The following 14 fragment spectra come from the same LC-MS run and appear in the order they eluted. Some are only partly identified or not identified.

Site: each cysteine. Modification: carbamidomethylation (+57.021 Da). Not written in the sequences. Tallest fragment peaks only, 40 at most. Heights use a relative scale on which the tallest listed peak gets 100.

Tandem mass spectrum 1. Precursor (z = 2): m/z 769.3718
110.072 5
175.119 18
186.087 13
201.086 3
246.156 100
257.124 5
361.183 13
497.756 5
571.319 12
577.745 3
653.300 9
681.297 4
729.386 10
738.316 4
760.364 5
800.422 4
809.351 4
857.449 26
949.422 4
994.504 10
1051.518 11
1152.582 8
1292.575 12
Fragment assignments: nothing assigned
Putative peptide: no confident match

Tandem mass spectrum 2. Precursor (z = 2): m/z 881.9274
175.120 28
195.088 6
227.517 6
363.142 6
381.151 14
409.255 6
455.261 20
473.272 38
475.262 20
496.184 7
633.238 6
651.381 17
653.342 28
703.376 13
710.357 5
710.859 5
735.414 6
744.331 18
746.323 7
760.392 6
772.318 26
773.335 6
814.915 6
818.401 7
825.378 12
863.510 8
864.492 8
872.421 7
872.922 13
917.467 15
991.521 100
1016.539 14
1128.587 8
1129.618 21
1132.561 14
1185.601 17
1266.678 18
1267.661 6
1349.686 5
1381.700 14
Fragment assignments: nothing assigned
Putative peptide: no peptide assigned

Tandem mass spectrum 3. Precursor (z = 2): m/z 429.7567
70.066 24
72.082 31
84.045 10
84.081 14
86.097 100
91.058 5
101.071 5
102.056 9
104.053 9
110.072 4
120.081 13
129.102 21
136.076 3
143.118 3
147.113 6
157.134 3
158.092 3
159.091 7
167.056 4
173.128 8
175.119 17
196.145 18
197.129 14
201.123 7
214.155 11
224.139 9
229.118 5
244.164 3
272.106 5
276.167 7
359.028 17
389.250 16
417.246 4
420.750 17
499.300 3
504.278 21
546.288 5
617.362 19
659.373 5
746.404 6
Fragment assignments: [(175.119, "y1+ +R"), (276.167, "y2+ +T"), (389.250, "y3+ +L"), (504.278, "y4+ +D"), (617.362, "y5+ +L"), (158.092, "y1-NH3+"), (224.139, "b2-H2O+"), (101.071, "a1+"), (214.155, "a2+"), (420.750, "prec-H2O++"), (201.123, "int(LD-CO)"), (229.118, "int(LD)"), (84.045, "immonium Q-NH3"), (86.097, "immonium L/I")]
Putative peptide: QLLDLTR (very likely)
Protein match: Protein translocase subunit SecY (secY, Q1D755); Location: 211-217

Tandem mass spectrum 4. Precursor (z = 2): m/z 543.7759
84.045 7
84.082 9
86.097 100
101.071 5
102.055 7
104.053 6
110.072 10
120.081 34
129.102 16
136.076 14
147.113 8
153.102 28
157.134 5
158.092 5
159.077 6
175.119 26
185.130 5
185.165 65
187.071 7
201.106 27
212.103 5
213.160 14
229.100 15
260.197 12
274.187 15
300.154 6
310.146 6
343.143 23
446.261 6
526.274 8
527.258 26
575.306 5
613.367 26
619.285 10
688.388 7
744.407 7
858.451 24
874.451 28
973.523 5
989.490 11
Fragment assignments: [(175.119, "y1+ +R"), (274.187, "y2+ +V"), (613.367, "y5+ +PIE"), (744.407, "y6+ +M"), (858.451, "y7+ +N"), (989.490, "y8+ +M"), (229.100, "b2+ +PM"), (343.143, "b3+ +N"), (158.092, "y1-NH3+"), (201.106, "a2+"), (84.045, "immonium E-H2O"), (86.097, "immonium L/I"), (102.055, "immonium E"), (104.053, "immonium M")]
Putative peptide: PMNMPIEVR (very likely)
Probable co-eluting peptide: LVGEIEADLK, 2+, precursor 543.81. Ions: y1+ 147.113, b2+ 213.160, y2+ 260.197, y4+ 446.261, y5+ 575.306, y6+ 688.388, y8+ 874.451, y9+ 973.523

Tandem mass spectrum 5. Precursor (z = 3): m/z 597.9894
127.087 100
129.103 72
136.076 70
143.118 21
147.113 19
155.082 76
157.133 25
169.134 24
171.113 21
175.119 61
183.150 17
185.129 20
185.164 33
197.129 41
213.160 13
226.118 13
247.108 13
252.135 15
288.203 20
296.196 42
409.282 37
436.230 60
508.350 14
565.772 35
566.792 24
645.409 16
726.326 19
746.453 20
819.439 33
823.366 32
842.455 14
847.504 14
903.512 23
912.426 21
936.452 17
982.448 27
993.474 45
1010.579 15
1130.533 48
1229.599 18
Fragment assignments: nothing assigned
Putative peptide: no peptide assigned

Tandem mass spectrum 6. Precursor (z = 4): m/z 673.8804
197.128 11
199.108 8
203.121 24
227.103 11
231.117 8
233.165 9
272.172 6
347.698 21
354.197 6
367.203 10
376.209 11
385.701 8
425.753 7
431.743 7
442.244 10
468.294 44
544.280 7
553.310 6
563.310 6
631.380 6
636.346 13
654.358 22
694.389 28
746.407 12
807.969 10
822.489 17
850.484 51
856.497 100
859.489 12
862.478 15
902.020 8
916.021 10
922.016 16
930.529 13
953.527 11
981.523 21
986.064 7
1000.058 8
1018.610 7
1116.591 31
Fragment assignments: nothing assigned
Putative peptide: no peptide assigned

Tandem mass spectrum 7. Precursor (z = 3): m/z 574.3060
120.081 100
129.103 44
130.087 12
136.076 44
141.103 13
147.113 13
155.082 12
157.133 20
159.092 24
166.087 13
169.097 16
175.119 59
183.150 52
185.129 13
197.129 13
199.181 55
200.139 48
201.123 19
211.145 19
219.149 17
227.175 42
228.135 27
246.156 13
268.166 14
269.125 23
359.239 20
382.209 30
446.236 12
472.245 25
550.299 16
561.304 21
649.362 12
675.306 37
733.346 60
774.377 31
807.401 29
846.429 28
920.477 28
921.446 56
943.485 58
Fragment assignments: nothing assigned
Putative peptide: no peptide assigned

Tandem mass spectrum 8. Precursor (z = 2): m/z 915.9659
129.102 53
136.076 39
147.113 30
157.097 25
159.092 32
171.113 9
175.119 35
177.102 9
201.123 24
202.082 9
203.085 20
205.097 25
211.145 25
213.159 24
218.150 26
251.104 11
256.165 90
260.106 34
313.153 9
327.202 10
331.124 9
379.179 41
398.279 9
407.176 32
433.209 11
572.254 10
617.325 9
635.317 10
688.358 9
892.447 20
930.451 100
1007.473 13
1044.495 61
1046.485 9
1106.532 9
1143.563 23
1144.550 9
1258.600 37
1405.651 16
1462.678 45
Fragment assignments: nothing assigned
Putative peptide: no peptide assigned

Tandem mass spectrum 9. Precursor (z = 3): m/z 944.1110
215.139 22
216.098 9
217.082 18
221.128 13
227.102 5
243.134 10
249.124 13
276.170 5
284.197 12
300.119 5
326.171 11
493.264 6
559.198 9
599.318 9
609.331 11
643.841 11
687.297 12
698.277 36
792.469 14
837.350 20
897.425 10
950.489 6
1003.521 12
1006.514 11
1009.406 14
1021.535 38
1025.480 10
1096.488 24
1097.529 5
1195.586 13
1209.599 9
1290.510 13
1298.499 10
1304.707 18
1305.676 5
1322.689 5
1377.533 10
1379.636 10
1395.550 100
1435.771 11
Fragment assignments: nothing assigned
Putative peptide: no peptide assigned

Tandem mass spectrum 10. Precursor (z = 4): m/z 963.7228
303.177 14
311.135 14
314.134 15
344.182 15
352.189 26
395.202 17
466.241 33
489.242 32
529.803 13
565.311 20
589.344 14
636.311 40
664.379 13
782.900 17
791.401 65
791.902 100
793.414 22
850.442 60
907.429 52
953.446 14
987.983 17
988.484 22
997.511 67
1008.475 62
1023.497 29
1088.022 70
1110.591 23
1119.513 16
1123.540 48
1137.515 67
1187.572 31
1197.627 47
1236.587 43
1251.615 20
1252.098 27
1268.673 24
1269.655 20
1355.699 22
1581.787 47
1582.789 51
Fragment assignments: nothing assigned
Putative peptide: not identified

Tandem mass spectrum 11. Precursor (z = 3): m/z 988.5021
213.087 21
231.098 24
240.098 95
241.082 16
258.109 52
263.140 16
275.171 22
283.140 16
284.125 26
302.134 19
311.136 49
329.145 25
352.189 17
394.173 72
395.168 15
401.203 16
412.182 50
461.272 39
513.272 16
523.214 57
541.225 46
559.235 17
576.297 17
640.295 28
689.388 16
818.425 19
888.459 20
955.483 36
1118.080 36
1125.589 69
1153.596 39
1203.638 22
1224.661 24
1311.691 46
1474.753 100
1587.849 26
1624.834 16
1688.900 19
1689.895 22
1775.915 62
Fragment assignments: nothing assigned
Putative peptide: unknown

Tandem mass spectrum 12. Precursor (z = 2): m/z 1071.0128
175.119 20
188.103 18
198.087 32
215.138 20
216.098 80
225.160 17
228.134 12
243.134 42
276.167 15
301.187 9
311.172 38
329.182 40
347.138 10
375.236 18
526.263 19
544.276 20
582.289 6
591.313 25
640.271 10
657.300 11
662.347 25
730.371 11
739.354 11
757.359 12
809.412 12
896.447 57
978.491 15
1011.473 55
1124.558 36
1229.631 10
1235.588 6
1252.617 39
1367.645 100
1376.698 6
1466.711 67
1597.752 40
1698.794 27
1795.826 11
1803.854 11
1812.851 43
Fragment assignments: nothing assigned
Putative peptide: no confident match

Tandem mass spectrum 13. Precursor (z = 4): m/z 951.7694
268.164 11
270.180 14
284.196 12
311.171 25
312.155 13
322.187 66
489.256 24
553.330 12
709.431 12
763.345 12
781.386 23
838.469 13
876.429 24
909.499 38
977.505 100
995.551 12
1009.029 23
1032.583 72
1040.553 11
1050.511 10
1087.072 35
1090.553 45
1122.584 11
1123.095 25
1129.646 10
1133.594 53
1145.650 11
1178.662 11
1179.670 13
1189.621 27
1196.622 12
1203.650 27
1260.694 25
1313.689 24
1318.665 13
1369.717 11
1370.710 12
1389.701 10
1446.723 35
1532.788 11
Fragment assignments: nothing assigned
Putative peptide: unknown

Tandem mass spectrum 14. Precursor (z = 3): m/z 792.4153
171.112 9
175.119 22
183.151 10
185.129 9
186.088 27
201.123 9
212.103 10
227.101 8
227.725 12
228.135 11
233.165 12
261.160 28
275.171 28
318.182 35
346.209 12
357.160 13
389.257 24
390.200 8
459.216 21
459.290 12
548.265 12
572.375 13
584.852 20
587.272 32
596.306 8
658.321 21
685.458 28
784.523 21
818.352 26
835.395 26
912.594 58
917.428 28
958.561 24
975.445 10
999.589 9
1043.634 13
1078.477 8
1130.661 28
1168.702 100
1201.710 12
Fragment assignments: nothing assigned
Putative peptide: none found
A peptide near this m/z would explain some peaks: CPVSTICVGQAASMGAVLLLAGAK, 3+, precursor 792.08. Ions: y3+ 275.171, y4+ 346.209, b3+ 357.160, y5+ 459.290, y6+ 572.375, b6+ 658.321, y7+ 685.458, b7+ 818.352, y10+ 912.594, b8+ 917.428, y11+ 1043.634, y12+ 1130.661

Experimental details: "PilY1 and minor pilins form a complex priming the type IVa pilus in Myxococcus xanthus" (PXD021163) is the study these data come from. The sample was sourced from Myxococcus xanthus DK 1622. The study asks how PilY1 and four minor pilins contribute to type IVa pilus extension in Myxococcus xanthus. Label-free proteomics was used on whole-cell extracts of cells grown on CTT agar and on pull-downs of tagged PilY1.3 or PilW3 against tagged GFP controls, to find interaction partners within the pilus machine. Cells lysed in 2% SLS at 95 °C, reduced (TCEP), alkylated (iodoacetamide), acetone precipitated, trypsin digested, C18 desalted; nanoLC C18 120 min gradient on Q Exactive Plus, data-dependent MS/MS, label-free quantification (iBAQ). Recorded for this sample: strain: DK1622 derivative. enzyme=trypsin.